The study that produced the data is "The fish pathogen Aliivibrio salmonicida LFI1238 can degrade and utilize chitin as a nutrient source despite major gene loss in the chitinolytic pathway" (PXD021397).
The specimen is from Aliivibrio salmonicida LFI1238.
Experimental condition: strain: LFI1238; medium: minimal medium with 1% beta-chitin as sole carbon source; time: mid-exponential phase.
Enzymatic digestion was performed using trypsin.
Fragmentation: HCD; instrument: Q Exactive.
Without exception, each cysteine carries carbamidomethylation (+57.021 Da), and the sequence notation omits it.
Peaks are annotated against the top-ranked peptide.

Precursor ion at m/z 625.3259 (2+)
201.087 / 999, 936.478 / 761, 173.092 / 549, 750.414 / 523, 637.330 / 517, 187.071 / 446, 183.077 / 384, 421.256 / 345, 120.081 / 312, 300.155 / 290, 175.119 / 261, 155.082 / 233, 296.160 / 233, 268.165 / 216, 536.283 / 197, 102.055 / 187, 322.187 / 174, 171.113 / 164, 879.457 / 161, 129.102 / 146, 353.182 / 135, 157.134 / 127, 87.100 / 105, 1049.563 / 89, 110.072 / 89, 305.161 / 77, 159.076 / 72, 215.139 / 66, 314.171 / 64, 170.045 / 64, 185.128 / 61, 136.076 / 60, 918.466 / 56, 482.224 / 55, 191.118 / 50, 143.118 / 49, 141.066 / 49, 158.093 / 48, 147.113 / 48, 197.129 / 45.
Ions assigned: 102.055 -> a1, 120.081 -> imm F, 143.118 -> IG-CO internal, 157.134 -> AI-CO internal, 158.093 -> y1-NH3, 159.076 -> GE-CO internal, 171.113 -> IG internal, 173.092 -> a2, 175.119 -> y1, 183.077 -> b2-H2O, 185.128 -> AI internal, 187.071 -> GE internal, 197.129 -> LT-H2O internal, 201.087 -> b2, 215.139 -> LT internal, 296.160 -> b3-H2O, 300.155 -> IGE internal, 305.161 -> y2-NH3, 314.171 -> b3, 322.187 -> y2, 353.182 -> b4-H2O, 421.256 -> y3, 482.224 -> b5-H2O, 536.283 -> y4, 637.330 -> y5, 750.414 -> y6, 879.457 -> y7, 918.466 -> y8-H2O, 936.478 -> y8, 1049.563 -> y9
Potential peptides:
1. EAIGELTDVFR [99%]
Mods: none; Molecular formula: C55H88N14O19; Theoretical neutral mass: 1248.6350 Da; Precursor error: +1.8 ppm; Share of listed intensity explained: 88%; Bonds covered: 9 of 10; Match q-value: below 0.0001; Observed mass: 1248.637 Da; Residues whose order the peaks leave open: E1-A2